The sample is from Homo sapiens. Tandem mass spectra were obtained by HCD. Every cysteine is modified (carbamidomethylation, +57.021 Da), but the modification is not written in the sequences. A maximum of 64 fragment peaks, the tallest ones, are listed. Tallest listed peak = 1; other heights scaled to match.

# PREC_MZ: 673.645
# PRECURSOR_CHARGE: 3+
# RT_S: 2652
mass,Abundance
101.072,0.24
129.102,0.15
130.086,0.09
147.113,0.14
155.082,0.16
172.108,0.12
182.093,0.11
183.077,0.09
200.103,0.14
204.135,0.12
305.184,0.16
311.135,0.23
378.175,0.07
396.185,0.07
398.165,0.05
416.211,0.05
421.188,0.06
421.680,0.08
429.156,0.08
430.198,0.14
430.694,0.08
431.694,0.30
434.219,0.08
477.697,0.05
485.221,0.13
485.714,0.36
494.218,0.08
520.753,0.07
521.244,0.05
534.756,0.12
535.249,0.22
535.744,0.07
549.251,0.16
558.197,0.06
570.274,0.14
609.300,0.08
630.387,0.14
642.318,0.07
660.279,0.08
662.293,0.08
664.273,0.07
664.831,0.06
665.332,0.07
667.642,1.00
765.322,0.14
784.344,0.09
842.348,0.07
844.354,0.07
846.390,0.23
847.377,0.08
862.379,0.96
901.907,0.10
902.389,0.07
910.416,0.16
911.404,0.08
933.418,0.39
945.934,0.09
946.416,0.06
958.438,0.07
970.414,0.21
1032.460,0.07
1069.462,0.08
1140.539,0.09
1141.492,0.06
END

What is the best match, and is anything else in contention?
1) QAQSCRQQVAPTDDETGK, 0.99

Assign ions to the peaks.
{"a1": 101.072, "y1-H2O": 129.102, "y1-NH3": 130.086, "y1": 147.113, "a2": 172.108, "b2-H2O": 182.093, "b2-NH3": 183.077, "b2": 200.103, "y2": 204.135, "y3": 305.184, "b3-NH3": 311.135, "b4-NH3": 398.165, "y4-H2O": 416.211, "b7-H2O++": 421.188, "b7-NH3++": 421.680, "b7++": 430.198, "y8++": 431.694, "y4": 434.219, "b8-H2O++": 485.221, "b8-NH3++": 485.714, "b9-H2O++": 534.756, "b9-NH3++": 535.249, "y5": 549.251, "b5-NH3": 558.197, "b10-H2O++": 570.274, "y6": 664.273, "p-H2O+++": 667.642, "y7": 765.322, "b14-H2O++": 784.344, "b7-NH3": 842.348, "y15++": 846.390, "y8": 862.379, "y16-NH3++": 901.907, "y16++": 910.416, "y9": 933.418, "y17++": 945.934, "b8-NH3": 970.414}

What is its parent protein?
Spectrin alpha chain, non-erythrocytic 1 (SPTAN1, Q13813), residues 952 to 969.